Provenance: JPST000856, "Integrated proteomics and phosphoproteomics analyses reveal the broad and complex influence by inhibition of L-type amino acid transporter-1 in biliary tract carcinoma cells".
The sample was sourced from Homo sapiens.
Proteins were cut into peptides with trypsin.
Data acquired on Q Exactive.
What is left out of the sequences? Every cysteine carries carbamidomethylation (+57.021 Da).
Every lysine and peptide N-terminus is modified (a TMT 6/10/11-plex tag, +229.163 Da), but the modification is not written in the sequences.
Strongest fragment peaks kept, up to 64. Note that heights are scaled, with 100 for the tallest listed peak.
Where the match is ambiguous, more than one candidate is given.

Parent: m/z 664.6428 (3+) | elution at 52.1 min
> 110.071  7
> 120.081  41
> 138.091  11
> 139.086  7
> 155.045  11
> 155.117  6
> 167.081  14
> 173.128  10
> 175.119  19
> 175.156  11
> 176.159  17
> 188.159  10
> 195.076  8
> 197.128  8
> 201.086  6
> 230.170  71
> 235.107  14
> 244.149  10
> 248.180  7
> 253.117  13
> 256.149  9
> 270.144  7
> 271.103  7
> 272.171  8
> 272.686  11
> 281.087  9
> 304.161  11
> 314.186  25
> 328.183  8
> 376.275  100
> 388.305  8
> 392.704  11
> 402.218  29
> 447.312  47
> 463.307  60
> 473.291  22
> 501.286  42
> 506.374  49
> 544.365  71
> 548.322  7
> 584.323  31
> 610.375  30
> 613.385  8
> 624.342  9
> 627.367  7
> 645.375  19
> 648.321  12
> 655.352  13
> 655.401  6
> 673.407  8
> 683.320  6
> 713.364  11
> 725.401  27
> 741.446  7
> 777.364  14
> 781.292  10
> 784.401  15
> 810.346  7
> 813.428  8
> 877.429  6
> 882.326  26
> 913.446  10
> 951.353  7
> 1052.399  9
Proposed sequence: GDVT[Phospho]AEEAAGAS[Phospho]PAK, very high, 99%
Precursor error: +0.5 ppm
Share of listed intensity explained: 40%
Bonds covered: 5 of 14
From protein: MARCKS-related protein (MARCKSL1, P49006)
Location: 11-25
Protein's organism: Homo sapiens
Residues the ladder does not order: G1-D2, T4-S12
Matched peaks: 376.275 [y1], 447.312 [y2], 544.365 [y3], 272.686 [y3^2+], 402.218 [b2], 501.286 [b3], 613.385 [y4-98], 741.446 [y6-98], 584.323 [b4-98], 784.401 [b6-98], 913.446 [b7-98], 473.291 [a3], 230.170 [tag ion]